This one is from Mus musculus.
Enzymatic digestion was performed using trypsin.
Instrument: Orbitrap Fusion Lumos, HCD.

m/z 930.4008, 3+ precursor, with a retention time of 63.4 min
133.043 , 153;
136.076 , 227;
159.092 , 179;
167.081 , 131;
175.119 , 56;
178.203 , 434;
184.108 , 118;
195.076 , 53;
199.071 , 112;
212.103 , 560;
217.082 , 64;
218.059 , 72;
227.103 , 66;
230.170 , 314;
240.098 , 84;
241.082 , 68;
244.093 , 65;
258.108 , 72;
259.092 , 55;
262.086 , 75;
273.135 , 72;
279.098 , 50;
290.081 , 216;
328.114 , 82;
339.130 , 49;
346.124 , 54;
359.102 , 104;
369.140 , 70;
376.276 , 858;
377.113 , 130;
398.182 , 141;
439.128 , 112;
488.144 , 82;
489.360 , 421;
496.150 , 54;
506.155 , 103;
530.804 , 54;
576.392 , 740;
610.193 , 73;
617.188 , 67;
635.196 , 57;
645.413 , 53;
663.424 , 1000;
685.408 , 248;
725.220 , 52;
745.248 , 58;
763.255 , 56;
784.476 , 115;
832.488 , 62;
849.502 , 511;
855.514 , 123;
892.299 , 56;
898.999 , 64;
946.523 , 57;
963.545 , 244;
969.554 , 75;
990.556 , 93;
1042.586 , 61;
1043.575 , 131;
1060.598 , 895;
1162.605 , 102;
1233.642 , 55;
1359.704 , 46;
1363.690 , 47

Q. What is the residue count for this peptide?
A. It contains 22 residues.

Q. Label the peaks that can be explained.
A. 376.276 y1 | 489.360 y2 | 576.392 y3 | 663.424 y4 | 849.502 y5 | 963.545 y6 | 1060.598 y7 | 530.804 y7^2+ | 290.081 b2 | 377.113 b3 | 506.155 b4 | 635.196 b5 | 763.255 b6 | 892.299 b7 | 645.413 y4-H2O | 946.523 y6-NH3 | 1042.586 y7-H2O | 1043.575 y7-NH3 | 359.102 b3-H2O | 488.144 b4-H2O | 617.188 b5-H2O | 745.248 b6-H2O | 133.043 a1 | 262.086 a2 | 184.108 internal PN-CO | 199.071 internal ES-H2O | 212.103 internal PN | 217.082 internal ES | 218.059 internal GC[+57.0215] | 240.098 internal EQ-H2O | 241.082 internal EE-H2O | 258.108 internal EQ | 259.092 internal EE | 279.098 internal YD | 328.114 internal ESE-H2O | 346.124 internal ESE | 398.182 internal PNW | 439.128 internal C[+57.0215]YD | 496.150 internal GC[+57.0215]YD | 136.076 immonium Y | 159.092 immonium W | 230.170 whole tag

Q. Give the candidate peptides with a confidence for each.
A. C[+57.0215]ESEEQEDGGGC[+57.0215]YDIPNWSSLK[+229.1629] (0.99)

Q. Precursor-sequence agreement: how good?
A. Theoretical m/z = 930.4005, thus error = +0.4 ppm.

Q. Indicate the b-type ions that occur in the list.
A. b2, b3, b4, b5, b6 and b7.

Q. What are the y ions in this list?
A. y1, y2, y3, y4, y5, y6 and y7.